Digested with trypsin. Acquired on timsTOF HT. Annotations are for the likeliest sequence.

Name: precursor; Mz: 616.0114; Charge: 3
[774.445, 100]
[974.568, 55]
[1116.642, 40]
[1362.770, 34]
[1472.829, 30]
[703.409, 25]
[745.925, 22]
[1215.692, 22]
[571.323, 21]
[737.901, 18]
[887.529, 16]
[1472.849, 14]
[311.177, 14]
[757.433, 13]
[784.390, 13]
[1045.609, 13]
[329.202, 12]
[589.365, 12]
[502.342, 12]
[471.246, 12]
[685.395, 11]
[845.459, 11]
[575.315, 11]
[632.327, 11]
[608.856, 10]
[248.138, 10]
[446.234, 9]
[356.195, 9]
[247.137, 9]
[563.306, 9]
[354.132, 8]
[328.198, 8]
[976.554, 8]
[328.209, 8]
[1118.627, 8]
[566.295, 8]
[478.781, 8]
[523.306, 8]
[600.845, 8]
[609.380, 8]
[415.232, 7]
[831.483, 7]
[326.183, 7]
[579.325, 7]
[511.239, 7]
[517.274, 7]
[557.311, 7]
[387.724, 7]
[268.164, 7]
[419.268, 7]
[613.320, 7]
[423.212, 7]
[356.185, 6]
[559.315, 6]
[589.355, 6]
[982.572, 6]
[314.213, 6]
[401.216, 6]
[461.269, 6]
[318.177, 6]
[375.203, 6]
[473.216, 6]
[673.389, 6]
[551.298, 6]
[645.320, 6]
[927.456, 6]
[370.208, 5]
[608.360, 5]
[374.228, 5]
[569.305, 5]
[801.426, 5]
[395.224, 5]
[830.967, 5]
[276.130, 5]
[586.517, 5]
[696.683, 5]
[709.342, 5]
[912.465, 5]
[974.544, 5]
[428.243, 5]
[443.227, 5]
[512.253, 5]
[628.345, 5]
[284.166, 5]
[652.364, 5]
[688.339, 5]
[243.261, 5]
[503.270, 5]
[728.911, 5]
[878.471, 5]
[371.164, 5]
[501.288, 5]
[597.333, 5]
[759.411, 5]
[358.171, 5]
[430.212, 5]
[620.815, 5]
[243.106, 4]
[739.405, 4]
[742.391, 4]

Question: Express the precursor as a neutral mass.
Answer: Computed: 1845.012 Da. Method: (m/z − 1.00728) × 3.

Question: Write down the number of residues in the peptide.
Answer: It contains 20 residues.

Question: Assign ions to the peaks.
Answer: [(774.45, "y8"), (974.57, "y10"), (1116.64, "y12"), (1362.77, "y14"), (1472.83, "y15-H2O"), (703.41, "y7"), (745.93, "y15²⁺"), (1215.69, "y13"), (887.53, "y9"), (757.43, "y8-NH3"), (784.39, "b9-NH3"), (1045.61, "y11"), (589.37, "y6"), (502.34, "y5"), (685.40, "y7-H2O"), (356.20, "b5"), (328.20, "a5"), (478.78, "y10-H2O²⁺"), (523.31, "y11²⁺"), (387.72, "y8²⁺"), (613.32, "b7-H2O"), (375.20, "internal-QFV"), (673.39, "y14-NH3²⁺"), (370.21, "internal-AGLQ"), (608.36, "y13²⁺"), (801.43, "b9"), (830.97, "y17²⁺"), (243.11, "b4")]

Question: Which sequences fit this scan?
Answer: GGAGLQFVAASIANSGLKGK [99%]

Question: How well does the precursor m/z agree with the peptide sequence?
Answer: The error is +0.8 ppm relative to the theoretical m/z of 616.0109.